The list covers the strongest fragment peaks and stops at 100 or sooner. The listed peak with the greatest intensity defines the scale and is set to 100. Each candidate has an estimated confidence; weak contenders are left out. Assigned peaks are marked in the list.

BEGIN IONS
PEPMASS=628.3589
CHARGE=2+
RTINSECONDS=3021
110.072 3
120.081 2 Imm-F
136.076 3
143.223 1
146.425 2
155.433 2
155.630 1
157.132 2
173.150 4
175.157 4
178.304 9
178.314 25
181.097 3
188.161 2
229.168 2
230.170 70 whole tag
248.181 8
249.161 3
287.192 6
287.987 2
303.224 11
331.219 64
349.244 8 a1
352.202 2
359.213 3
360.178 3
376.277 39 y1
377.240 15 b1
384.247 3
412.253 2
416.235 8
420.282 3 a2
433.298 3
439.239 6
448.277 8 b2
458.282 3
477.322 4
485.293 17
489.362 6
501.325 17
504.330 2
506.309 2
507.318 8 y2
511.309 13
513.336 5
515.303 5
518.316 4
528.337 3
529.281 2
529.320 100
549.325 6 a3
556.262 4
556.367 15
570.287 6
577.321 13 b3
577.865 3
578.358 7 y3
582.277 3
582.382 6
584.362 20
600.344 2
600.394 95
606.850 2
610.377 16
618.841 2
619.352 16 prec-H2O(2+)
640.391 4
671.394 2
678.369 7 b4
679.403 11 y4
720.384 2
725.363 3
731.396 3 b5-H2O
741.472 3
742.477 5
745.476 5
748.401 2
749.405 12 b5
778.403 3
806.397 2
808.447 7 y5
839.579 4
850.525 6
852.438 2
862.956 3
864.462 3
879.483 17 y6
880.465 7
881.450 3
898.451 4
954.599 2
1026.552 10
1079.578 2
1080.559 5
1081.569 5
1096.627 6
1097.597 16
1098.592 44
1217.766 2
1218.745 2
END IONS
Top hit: (tmt)-FAETAMK(tmt), firm, 99%
Mods: a TMT 6/10/11-plex tag on the N-terminus and a TMT 6/10/11-plex tag on K7 | Matched intensity: 26% | Neutral mass: 1254.703 Da | Order not shown by the fragments: none

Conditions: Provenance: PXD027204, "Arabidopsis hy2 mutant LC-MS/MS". The sample analysed here came from Arabidopsis thaliana. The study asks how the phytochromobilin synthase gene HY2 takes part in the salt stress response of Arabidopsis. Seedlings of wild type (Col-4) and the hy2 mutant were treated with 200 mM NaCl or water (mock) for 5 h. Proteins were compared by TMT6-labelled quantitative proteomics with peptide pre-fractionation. Seedlings lysed in urea/SDS buffer, FASP digestion, TMT6 labelling, offline pre-fractionation on Ultimate 3000, nano-LC-MS/MS on Orbitrap Fusion Lumos with EASY-nLC; Proteome Discoverer 2.1 and Scaffold Q+. The sample: strain: Col-4; material: seedlings; genotype: wild type; medium: half-strength Murashige and Skoog, 1% sucrose, agar; fraction: 5. The sample was digested using trypsin. The peptide ions were fragmented by HCD; the mass spectrometer was Orbitrap Fusion Lumos.